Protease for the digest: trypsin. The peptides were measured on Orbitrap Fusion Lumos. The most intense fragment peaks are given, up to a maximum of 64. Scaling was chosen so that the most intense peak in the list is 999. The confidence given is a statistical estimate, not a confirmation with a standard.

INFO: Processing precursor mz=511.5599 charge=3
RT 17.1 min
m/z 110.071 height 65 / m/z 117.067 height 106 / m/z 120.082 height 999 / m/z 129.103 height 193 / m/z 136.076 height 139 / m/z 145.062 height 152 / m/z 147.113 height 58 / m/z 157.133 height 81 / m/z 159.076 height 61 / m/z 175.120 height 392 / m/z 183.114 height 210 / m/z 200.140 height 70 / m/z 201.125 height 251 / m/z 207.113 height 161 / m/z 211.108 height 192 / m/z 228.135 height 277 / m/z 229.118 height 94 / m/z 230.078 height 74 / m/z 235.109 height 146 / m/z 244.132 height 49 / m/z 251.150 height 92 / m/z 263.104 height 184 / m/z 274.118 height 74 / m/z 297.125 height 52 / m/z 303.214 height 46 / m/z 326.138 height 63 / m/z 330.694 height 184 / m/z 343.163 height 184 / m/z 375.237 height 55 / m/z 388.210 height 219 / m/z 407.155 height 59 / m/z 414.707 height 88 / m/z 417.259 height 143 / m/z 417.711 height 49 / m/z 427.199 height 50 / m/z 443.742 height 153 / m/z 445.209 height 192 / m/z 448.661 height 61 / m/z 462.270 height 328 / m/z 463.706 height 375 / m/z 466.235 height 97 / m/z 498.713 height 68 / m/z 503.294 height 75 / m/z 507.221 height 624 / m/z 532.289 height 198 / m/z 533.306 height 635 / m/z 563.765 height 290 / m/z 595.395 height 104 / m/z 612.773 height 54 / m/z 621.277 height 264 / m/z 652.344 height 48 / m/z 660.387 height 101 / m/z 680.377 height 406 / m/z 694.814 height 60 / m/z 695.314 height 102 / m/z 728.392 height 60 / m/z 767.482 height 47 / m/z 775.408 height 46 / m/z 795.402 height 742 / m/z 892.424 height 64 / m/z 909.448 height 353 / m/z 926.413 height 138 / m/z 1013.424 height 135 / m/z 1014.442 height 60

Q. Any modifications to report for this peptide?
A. Yes, this peptide carries trioxidation on C7.

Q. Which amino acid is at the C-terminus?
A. R (arginine).

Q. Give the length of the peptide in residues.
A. 13 residues.

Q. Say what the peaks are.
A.
117.07	a2
120.08	immonium F
145.06	b2
175.12	y1
183.11	internal IS-H2O
201.13	internal IS
207.11	internal SF-CO
229.12	internal DI
230.08	internal DN
235.11	internal SF
244.13	internal DK
263.10	internal FD
274.12	b3-H2O
303.21	y2
330.69	y5++
388.21	y6++
407.16	b4
417.26	y3
463.71	y7++
498.71	y8-NH3++
507.22	y8++
532.29	y4
563.77	y9++
612.77	y10-NH3++
621.28	y10++
660.39	y5
694.81	y11++
775.41	y6
926.41	y7
1013.42	y8

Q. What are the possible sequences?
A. GSFDISC(triox)DKDNKR (90%)

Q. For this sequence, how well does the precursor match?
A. That is an error of +0.4 ppm, since the calculated m/z is 511.5597.

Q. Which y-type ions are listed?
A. y1, y2, y3, y4, y5, y6, y7, y8, y9, y10 and y11.

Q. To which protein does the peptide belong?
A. Cathelicidin antimicrobial peptide (CAMP, P49913), residues 119 to 131.

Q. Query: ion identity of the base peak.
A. m/z 120.082, ion immonium F, the immonium ion of phenylalanine.